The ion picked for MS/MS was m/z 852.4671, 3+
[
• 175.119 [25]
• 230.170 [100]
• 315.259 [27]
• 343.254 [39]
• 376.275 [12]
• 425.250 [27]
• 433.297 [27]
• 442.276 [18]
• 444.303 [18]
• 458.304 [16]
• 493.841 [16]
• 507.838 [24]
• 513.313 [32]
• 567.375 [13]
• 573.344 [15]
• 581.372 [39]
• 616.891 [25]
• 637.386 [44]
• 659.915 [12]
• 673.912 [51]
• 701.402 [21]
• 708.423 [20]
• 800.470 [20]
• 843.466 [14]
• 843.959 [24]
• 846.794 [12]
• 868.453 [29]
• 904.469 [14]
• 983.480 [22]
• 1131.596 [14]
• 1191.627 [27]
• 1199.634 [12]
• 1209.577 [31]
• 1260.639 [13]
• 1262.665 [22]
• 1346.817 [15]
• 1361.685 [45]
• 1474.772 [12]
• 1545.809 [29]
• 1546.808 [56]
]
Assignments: 376.275 y1 +K[+229.1629] | 433.297 y2 +G | 637.386 y4 +GF | 708.423 y5 +A | 868.453 y6 +C[+57.0215] | 983.480 y7 +D | 1209.577 y9 +PE | 343.254 b1 +[+229.1629]-I | 444.303 b2 +T | 458.304 b4²⁺ +NK[+229.1629] | 507.838 b5²⁺ +V | 581.372 b6²⁺ +F | 616.891 b7²⁺ +A | 1346.817 b8 +N | 673.912 b8²⁺ | 315.259 a1 | 846.794 precursor-NH3³⁺ | 230.170 cleaved tag
Call: [+229.1629]-ITNK[+229.1629]VFANPEDC[+57.0215]AGFGK[+229.1629], very high, 99%
Modified residues: a TMT 6/10/11-plex tag on the N-terminus, a TMT 6/10/11-plex tag on K4, carbamidomethylation on C12 and a TMT 6/10/11-plex tag on K17
Precursor mass error: -1.1 ppm
Intensity explained: 53%
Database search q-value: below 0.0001
From protein: Microsomal glutathione S-transferase 1 (Mgst1, Q91VS7)
Precursor neutral mass: 2554.379 Da
Order taken from the database: N3-K4, P9-E10, G14-F15
Apparently also in the isolation window: [+229.1629]-LTEQVFNEAPGIR (2+, m/z 851.97): 175.119 y1 | 442.276 y4 | 513.313 y5 | 573.344 b3 | 701.402 b4 | 800.470 b5

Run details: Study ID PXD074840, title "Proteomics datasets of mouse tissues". Species sampled: Mus musculus. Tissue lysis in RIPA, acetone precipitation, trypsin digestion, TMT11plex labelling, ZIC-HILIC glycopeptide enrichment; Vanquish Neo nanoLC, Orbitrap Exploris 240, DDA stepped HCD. Proteins were subjected to digestion with trypsin. Fragmentation by HCD; spectra measured on Orbitrap Exploris 240.